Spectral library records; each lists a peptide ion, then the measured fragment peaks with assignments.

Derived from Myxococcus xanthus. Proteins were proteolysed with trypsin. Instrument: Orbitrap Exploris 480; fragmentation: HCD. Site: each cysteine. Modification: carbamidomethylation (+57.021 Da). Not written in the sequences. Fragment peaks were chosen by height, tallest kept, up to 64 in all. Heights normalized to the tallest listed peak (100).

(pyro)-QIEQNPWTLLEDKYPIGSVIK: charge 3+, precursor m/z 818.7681
258.1090 12 internal-EQ
260.1961 10 y(2)
267.1494 6
275.1393 5
284.1405 6 internal-PW
309.1190 4
320.1603 10
337.1136 9
354.1634 13 b(3)
355.1225 9
371.1929 7 internal-IEQ
372.1524 5 internal-EQN
385.1867 6 internal-PWT
482.2240 9 b(4)
498.2712 5 internal-PWTL
503.3220 8 y(5)
551.2468 6
579.2412 7 b(5)-NH3
586.3299 5
596.2708 13 b(5)
620.3502 7
681.3902 9 y(12)^2
713.4573 35 y(7)
727.3325 7
737.9182 9 y(13)^2
738.4294 10
755.4251 7
788.4590 16 y(14)^2
788.9609 18 y(14)^2 iso1
792.6437 8
792.9017 5
801.4291 5
814.3649 5
876.5247 13 y(8)
881.5057 9 y(15)^2
881.9962 10
882.4805 5
921.0204 8 y(16)-H2O^2
924.5344 4
925.5324 7
930.0194 100 y(16)^2
978.5394 6 y(17)-NH3^2
987.0394 37 y(17)^2
1004.6061 6 y(9)
1042.5548 9 y(18)-NH3^2
1051.0697 8 y(18)^2
1051.5900 8
1055.5709 4
1098.5757 7
1107.0851 5 y(19)-NH3^2
1111.5929 6
1112.6075 8
1119.6411 6 y(10)
1146.5945 5
1167.6198 7
1168.6152 17
1169.6218 29
1248.6820 10 y(11)
1249.7012 7
1315.6991 7
1316.6888 18
1361.7515 8 y(12)
1362.7887 6
1409.7416 6
Assignment confidence: almost certain, 99%